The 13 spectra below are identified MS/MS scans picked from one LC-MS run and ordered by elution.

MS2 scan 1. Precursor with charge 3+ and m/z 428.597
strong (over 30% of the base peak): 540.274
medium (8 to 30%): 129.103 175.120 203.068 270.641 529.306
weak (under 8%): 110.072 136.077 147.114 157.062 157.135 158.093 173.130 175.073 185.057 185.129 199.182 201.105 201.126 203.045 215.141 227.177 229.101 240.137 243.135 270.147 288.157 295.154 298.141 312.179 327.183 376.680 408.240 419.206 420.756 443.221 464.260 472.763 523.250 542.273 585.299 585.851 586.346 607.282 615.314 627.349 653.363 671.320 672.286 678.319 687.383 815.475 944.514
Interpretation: LILEKPREGTK
Assignment confidence: 90%
Could also be: none found
Assignments:
y9^2: 529.306
y1-18: 129.103
a2: 199.182
y6: 687.383
y8^2: 472.763
y10^2: 585.851
y7^2: 408.240
b2: 227.177
y7: 815.475
y8: 944.514
y3-17: 288.157
y1: 147.114

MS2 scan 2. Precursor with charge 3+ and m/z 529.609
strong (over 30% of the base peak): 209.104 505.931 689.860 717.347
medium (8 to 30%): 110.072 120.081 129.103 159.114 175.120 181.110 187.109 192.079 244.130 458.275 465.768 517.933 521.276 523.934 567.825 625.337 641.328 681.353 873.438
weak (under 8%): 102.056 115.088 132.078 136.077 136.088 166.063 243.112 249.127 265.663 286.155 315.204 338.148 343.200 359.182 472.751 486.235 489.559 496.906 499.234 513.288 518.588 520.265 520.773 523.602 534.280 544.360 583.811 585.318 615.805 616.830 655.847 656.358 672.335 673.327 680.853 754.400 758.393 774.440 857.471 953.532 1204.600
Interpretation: AHEDAAREYGALKR
Assignment confidence: 90%
Could also be: none found
Assignments:
y12^2: 689.860
y13^3: 505.931
b2: 209.104
y1: 175.120
y11^2: 625.337
y10^2: 567.825
Imm-H: 110.072
a2: 181.110
y12-17^2: 681.353
precursor-17^3: 523.934
Imm-Y: 136.077
precursor-18^3: 523.602
y12-18^2: 680.853
y11-17^2: 616.830
y5: 544.360
y13^2: 758.393
Imm-E: 102.056
b3: 338.148

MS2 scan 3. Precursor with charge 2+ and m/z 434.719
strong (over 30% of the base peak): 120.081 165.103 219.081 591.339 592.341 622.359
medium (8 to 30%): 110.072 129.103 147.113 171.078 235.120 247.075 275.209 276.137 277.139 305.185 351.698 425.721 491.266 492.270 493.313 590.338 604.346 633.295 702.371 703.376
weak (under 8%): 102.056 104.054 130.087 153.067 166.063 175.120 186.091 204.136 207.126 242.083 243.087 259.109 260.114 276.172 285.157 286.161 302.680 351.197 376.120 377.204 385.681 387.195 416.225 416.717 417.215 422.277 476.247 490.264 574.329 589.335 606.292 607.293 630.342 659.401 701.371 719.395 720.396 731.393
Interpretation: DMEAFKK
Assignment confidence: 99%
Could also be: none found
Assignments:
Imm-F: 120.081
a2: 219.081
y5: 622.359
y1-18: 129.103
y4: 493.313
y5-18: 604.346
b2: 247.075
y2: 275.209
y1: 147.113
y6^2: 377.204
y3: 422.277
y1-17: 130.087
Imm-M: 104.054
b3: 376.120
Imm-E: 102.056
y5-18^2: 302.680

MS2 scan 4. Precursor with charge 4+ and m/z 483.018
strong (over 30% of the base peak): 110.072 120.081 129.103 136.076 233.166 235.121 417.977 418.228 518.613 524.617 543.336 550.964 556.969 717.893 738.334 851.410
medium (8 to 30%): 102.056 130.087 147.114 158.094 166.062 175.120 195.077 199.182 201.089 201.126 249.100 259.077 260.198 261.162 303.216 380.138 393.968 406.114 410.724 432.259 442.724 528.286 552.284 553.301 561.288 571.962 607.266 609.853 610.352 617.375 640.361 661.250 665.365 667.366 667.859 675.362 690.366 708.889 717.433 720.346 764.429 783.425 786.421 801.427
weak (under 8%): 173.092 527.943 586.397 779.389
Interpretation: FLPHTDLARYPSVEKR
Assignment confidence: 99%
Could also be: none found
Assignments:
y12^2: 717.893
Imm-F: 120.081
y13^3: 524.617
y14^3: 556.969
a2: 233.166
PH internal: 235.121
Imm-Y: 136.076
y14^4 M+1: 418.228
y14^4: 417.977
Imm-H: 110.072
y13^2: 786.421
y1: 175.120
y12-18^2: 708.889
y10^2 M+1: 610.352
y2: 303.216
y10^2: 609.853
y11^2: 667.366
b2: 261.162
y3: 432.259
Imm-E: 102.056
y1-17: 158.094

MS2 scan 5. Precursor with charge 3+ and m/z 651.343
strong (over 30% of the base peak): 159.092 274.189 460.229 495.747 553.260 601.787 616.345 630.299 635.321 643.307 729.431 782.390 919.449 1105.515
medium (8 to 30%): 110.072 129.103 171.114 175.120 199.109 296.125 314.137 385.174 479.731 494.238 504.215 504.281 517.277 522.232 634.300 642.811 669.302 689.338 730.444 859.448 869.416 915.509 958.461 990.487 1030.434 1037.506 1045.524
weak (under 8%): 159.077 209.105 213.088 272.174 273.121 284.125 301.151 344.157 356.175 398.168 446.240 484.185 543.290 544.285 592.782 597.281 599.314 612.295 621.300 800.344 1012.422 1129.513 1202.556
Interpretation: TGNAKPQGDPAWIVANGQK
Assignment confidence: 99%
Could also be: none found
Assignments:
Imm-W: 159.092
y6: 616.345
y7: 729.431
b11: 1037.506
y1-18: 129.103
y5: 517.277
b9: 869.416
y8: 915.509
y4: 446.240
b4: 344.157
b2: 159.077
b3: 273.121
b12^2: 612.295
y6-17: 599.314
Apparently also in the isolation window: TPDAHFMTEVR [z=2] - y1 175.120, b2 199.109, y2 274.189, b3 314.137, b4 385.174, y4 504.281, b5 522.232, y5 635.321, b6 669.302, y6 782.390, b7 800.344, y7 919.449, y8 990.487, b9 1030.434, y9 1105.515

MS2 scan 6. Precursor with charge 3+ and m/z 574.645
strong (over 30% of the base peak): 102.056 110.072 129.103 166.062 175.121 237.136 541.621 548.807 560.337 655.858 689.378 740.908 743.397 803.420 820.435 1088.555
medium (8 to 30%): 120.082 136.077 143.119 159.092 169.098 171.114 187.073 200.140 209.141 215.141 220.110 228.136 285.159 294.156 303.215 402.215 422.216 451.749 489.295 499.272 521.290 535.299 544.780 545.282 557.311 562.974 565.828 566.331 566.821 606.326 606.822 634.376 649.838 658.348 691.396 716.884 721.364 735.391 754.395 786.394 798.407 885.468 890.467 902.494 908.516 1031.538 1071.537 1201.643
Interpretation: VHGINLGEVNEAWKR
Assignment confidence: 99%
Could also be: none found
Assignments:
y6: 803.420
b2: 237.136
b8: 820.435
y14^3: 541.621
y13^2: 743.397
y9: 1088.555
y4: 560.337
y1: 175.121
Imm-E: 102.056
y5: 689.378
Imm-H: 110.072
y6-17: 786.394
y7: 902.494
y3: 489.295
b5: 521.290
b7: 691.396
y6^2: 402.215
GIN internal: 285.159
GI-28 internal: 143.119
y11^2: 658.348
GI internal: 171.114
b6: 634.376
y8: 1031.538
a2: 209.141
y7^2: 451.749
IN internal: 228.136
b3: 294.156
y9^2 M+1: 545.282
y10: 1201.643
Imm-W: 159.092
y2: 303.215
IN-28 internal: 200.140
HGIN internal: 422.216
GE internal: 187.073
y7-17: 885.468
y9-17: 1071.537
y9^2: 544.780
y11-17^2: 649.838

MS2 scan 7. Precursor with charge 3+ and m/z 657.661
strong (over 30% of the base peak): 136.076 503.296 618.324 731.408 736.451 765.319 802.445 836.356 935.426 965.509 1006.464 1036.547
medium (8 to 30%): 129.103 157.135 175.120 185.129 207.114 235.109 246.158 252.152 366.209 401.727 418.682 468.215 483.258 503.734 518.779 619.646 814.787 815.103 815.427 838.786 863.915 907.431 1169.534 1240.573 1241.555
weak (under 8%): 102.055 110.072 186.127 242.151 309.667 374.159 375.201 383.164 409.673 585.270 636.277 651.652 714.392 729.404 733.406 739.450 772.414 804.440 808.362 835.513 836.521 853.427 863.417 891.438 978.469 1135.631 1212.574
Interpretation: DRNYSEAVAYAIDKEAR
Assignment confidence: 99%
Could also be: none found
Assignments:
b7: 836.356
Imm-Y: 136.076
y7: 802.445
b9: 1006.464
y6: 731.408
y8: 965.509
y9: 1036.547
y5: 618.324
b8: 935.426
b6: 765.319
y4: 503.296
y8^2: 483.258
b7^2: 418.682
b8^2: 468.215
y7^2: 401.727
y9^2: 518.779
y2: 246.158
b9^2: 503.734
AI-28 internal: 157.135
y6^2: 366.209
b11: 1240.573
b10: 1169.534
AI internal: 185.129
y1: 175.120
a8: 907.431
AY-28 internal: 207.114
AY internal: 235.109
b15^2 M+1: 863.915
y4^2: 252.152
Imm-E: 102.055
a9: 978.469
y3: 375.201
b7-18^2: 409.673
a11: 1212.574
AVA internal: 242.151
b15^2: 863.417
b6-18^2: 374.159
b6^2: 383.164
a7: 808.362
b10^2: 585.270
precursor-18^3: 651.652
b5: 636.277
y5^2: 309.667

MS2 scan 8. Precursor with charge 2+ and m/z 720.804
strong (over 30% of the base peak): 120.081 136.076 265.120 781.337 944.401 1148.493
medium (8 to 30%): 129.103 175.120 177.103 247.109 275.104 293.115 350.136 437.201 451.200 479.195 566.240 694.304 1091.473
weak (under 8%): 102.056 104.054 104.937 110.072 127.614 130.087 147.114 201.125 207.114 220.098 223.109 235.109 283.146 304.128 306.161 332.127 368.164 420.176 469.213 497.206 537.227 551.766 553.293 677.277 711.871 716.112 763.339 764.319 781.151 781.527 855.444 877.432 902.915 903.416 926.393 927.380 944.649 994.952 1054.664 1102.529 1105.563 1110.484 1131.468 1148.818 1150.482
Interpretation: EYGFYSQEMMR
Assignment confidence: 99%
Could also be: none found
Assignments:
y7: 944.401
y6: 781.337
Imm-F: 120.081
y9: 1148.493
a2: 265.120
Imm-Y: 136.076
b2-18: 275.104
y5: 694.304
y8: 1091.473
y1: 175.120
y4: 566.240
y3: 437.201
b4-18: 479.195
b3: 350.136
b2: 293.115
b3-18: 332.127
y2: 306.161
a4: 469.213
y5-17: 677.277
y7-18: 926.393
YGF internal: 368.164
a1: 102.056
y7-17: 927.380
Imm-M: 104.054
b4: 497.206
y9-17: 1131.468
y3-17: 420.176

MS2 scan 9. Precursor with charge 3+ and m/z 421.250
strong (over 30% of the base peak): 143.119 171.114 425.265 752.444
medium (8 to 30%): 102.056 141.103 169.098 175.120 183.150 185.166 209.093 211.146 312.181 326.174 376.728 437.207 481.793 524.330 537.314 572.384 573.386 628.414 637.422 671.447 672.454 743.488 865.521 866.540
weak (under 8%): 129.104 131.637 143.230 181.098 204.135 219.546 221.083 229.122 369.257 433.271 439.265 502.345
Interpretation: GLEPIDLVLHR
Assignment confidence: 99%
Could also be: none found
Assignments:
a2: 143.119
y6: 752.444
b2: 171.114
y3: 425.265
PI-28 internal: 183.150
y4: 524.330
y5: 637.422
y7: 865.521
y8^2: 481.793
y1: 175.120
Imm-E: 102.056
y2: 312.181
y9-18^2: 537.314
y6^2: 376.728
PID internal: 326.174
PI internal: 211.146
ID internal: 229.122
y7^2: 433.271

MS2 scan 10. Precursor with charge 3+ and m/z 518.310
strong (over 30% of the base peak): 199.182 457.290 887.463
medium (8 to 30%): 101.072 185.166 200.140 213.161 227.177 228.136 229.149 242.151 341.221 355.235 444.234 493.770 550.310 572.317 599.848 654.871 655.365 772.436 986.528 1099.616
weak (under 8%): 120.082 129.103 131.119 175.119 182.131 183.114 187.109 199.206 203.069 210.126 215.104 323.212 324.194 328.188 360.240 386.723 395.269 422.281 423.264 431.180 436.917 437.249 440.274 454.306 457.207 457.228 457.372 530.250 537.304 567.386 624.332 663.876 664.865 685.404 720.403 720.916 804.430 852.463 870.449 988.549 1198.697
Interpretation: LLQVLVDSLDPGKR
Assignment confidence: 99%
Could also be: none found
Assignments:
y4: 457.290
a2: 199.182
y8: 887.463
y9: 986.528
y10: 1099.616
y7: 772.436
QV-28 internal: 200.140
y12-17^2: 655.365
y9^2: 493.770
VL-28 internal: 185.166
Imm-Q: 101.072
y4^2: 229.149
VL internal: 213.161
b2: 227.177
y10^2: 550.310
LQV internal: 341.221
y8^2: 444.234
y12-18^2: 654.871
QV internal: 228.136
y5: 572.317
b3: 355.235
y11^2: 599.848
LQ internal: 242.151
y1: 175.119
y12^2: 663.876
y7^2: 386.723
y6: 685.404
b4: 454.306
DSLD internal: 431.180
y11: 1198.697
VD internal: 215.104
y3: 360.240
LVD internal: 328.188
b5: 567.386
DS internal: 203.069
VD-28 internal: 187.109

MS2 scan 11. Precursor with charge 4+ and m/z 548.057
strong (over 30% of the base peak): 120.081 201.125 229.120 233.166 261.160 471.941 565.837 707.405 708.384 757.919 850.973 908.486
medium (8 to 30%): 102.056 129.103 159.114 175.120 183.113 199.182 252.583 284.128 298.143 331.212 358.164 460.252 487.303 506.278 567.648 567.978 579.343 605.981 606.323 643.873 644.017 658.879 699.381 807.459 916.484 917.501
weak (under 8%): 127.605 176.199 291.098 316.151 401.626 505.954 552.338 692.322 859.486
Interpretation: FLLDSVVEEIKGGDKVEGVR
Assignment confidence: 99%
Could also be: none found
Assignments:
Imm-F: 120.081
a2: 233.166
y14^2: 757.919
y13^2: 708.384
LD-28 internal: 201.125
y16^2: 850.973
y17^2: 908.486
b2: 261.160
LD internal: 229.120
y9: 916.484
y13-18^2: 699.381
y15^2: 807.459
y16^3 M+1: 567.978
y1: 175.120
y12^2: 643.873
y16^3: 567.648
y4: 460.252
y11^2: 579.343
y3: 331.212
Imm-E: 102.056
VEE internal: 358.164
LDS-18 internal: 298.143
y17^3: 605.981
y8: 859.486
LDS internal: 316.151

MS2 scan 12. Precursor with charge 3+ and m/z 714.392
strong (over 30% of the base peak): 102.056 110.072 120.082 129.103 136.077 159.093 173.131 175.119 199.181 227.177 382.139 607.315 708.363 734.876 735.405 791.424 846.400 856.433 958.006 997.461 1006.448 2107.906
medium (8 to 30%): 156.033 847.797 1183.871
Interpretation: ILGFELGADDYLVKPFSTR
Assignment confidence: 90%
Could also be: none found
Assignments:
Imm-F: 120.082
y13^2: 734.876
y5: 607.315
y14^2: 791.424
a2: 199.181
y6: 735.405
Imm-Y: 136.077
y1: 175.119
Imm-E: 102.056
b2: 227.177

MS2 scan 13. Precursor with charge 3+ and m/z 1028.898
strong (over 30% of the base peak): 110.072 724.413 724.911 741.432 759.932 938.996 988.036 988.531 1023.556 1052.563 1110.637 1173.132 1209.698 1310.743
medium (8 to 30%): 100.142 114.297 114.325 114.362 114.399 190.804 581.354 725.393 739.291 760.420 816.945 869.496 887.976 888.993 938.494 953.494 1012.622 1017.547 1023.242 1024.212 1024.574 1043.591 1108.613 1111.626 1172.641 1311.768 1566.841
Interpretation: AIRPDTILLSVMHANNEVGAIQPVAEIGR
Assignment confidence: 90%
Could also be: none found
Assignments:
y11: 1110.637
b13^2 M+1: 724.911
b17^2 M+1: 938.996
b22^2 M+1: 1173.132
b13^2: 724.413
b18^2 M+1: 988.531
y7: 741.432
y12: 1209.698
b12: 1310.743
b18^2: 988.036
Imm-H: 110.072
b14^2: 759.932
b11-18^2: 581.354
y15: 1566.841
y17^2: 887.976
precursor-17^3: 1023.242
b17^2: 938.494
b21^2: 1108.613
y8: 869.496
b15^2: 816.945
b22^2: 1172.641
y18^2: 953.494

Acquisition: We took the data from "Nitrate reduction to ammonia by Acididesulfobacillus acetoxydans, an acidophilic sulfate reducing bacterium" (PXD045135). Species of origin: Acididesulfobacillus acetoxydans. Sample conditions: strain: DSM 29876; material: cells; medium: anoxic basal medium with glycerol and yeast extract; time: mid-exponential phase; treatment: nitrate as electron acceptor (20 mM nitrate). Digestion: trypsin. Spectra were acquired by HCD fragmentation; the instrument was Orbitrap Exploris 480.